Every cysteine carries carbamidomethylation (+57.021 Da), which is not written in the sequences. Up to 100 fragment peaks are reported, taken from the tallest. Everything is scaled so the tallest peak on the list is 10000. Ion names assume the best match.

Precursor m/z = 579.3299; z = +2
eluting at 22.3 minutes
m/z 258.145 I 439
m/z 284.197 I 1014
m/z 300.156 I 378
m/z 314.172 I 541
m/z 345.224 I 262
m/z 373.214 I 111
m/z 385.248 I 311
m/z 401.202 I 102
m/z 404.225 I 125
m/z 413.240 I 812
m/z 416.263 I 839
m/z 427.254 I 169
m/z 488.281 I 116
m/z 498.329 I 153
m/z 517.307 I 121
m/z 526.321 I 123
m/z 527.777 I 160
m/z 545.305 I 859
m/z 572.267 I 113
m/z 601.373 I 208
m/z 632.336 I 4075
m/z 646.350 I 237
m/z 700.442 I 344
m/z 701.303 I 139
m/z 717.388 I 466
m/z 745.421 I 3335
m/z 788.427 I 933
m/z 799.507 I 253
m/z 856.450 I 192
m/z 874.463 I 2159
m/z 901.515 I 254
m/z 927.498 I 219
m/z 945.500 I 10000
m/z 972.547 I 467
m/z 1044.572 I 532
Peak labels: b3 = 284.197; int VAE = 300.156; int AEL = 314.172; y3 = 345.224; y7(2+) = 373.214; a4 = 385.248; int AELS = 401.202; b4 = 413.240; y4 = 416.263; a5 = 498.329; b5 = 526.321; y5 = 545.305; y6 = 632.336; y7 = 745.421; y8-H2O = 856.450; y8 = 874.463; y9-H2O = 927.498; y9 = 945.500; y10 = 1044.572
Call: LVAELSEAVAR
Confidence: 99%
Runners-up: -
Chemical formula: C50H88N14O17
Precursor mass error: +0.1 ppm
Bonds covered: 8 of 10
Taxon: Myxococcus xanthus
Order not shown by the fragments: V9-R11

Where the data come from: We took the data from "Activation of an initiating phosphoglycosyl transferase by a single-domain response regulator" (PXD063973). Sampled organism(s): Myxococcus xanthus DK 1622. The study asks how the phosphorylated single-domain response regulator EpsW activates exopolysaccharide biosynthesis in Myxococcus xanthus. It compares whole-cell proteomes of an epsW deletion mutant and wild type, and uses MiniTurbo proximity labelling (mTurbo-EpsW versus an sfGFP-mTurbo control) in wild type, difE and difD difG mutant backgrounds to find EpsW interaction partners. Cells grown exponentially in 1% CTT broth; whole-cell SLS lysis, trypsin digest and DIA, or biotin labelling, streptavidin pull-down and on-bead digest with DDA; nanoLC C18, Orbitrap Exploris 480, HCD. Conditions of this sample: strain: DK1622 background; material: cells. Protein cleavage by trypsin. Spectra were acquired by HCD fragmentation; the instrument was Orbitrap Exploris 480.